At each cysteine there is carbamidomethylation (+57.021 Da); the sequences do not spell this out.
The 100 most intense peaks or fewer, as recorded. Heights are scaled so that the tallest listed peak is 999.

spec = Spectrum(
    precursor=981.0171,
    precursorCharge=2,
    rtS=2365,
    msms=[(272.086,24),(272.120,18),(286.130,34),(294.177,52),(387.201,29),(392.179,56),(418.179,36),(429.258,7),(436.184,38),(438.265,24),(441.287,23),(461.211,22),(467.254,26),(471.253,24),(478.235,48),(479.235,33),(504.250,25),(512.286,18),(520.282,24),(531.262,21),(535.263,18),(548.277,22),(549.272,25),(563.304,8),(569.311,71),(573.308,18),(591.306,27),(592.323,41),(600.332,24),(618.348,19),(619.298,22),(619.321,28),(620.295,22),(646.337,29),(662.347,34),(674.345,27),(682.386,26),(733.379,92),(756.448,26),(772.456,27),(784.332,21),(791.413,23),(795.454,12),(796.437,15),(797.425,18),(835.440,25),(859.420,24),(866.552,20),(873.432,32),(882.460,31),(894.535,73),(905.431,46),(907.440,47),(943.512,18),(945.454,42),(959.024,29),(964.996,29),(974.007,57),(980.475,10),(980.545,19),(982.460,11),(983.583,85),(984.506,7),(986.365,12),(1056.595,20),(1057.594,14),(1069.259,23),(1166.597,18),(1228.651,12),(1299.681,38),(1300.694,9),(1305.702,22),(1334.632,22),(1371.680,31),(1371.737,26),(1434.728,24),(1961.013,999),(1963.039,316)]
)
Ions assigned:
y5: 569.311
y7: 796.437
y8: 943.512
y9: 1056.595
y11: 1228.651
y12: 1299.681
b4: 478.235
b5: 591.306
b6: 662.347
b7: 733.379
b9: 905.431
y9-NH3 2+: 520.282
b4-NH3: 461.211
b5-H2O: 573.308
precursor: 1961.013
y9 iso1: 1057.594
y12 iso1: 1300.694
Leading candidate: AKDYIAAGDIFQVVASHR
Estimated probability: 90%
Other candidates: -
Mods: none; Precursor error: +1.5 ppm; Explained intensity: 43%; Backbone bonds with an ion: 8 of 17; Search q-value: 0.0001; Protein: Anthranilate synthase component 1 (trpE, A0A0H3C9J6); Location: 238-255; Observed mass: 1960.020 Da; Order taken from the database: A1-Y4, G8-D9, Q12-V13, V14-R18

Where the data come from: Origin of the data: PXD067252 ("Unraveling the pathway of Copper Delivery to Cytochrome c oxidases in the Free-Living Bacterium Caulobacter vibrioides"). The sample was sourced from Caulobacter vibrioides NA1000. Experimental condition: strain: NA1000; material: whole cells. Digestion: trypsin. Data were collected on timsTOF Pro.